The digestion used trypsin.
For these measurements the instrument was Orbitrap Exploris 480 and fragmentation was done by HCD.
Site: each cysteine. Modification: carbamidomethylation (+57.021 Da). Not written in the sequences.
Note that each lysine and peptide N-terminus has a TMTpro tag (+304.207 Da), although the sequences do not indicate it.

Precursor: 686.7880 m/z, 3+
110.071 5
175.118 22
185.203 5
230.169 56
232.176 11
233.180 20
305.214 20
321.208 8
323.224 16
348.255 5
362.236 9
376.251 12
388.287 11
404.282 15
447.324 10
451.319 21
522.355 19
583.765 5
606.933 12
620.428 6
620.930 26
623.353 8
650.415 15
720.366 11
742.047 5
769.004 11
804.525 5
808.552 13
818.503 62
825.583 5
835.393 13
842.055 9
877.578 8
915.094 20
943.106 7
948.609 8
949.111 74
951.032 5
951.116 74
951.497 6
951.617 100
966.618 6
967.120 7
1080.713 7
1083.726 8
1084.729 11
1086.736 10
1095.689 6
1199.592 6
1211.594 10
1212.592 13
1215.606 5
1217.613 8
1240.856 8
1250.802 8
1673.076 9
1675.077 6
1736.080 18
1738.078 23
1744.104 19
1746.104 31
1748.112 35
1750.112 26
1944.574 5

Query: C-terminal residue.
Lysine [K].

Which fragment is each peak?
451.319 (y1 +K), 522.355 (y2 +A), 650.415 (y4 +GA), 818.503 (y6 +PA), 1250.802 (y7 +K), 842.055 (y8(2+) +K), 376.251 (b1 +A), 808.552 (b2 +K), 1240.856 (b3 +K), 620.930 (b3(2+)), 769.004 (b7(2+)), 804.525 (b8(2+) +A), 348.255 (a1), 305.214 (tag ion)

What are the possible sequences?
AKKPAGAAK
P(correct): 0.99

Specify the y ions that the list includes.
y1, y2, y4, y6, y7 and y8.

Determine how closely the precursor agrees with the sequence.
The theoretical m/z is 686.7895, which gives an error of -2.2 ppm.

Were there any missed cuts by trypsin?
Missed after K2; count 1.

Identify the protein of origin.
Histone H1.4 (H1-4, P10412), residues 128 to 136.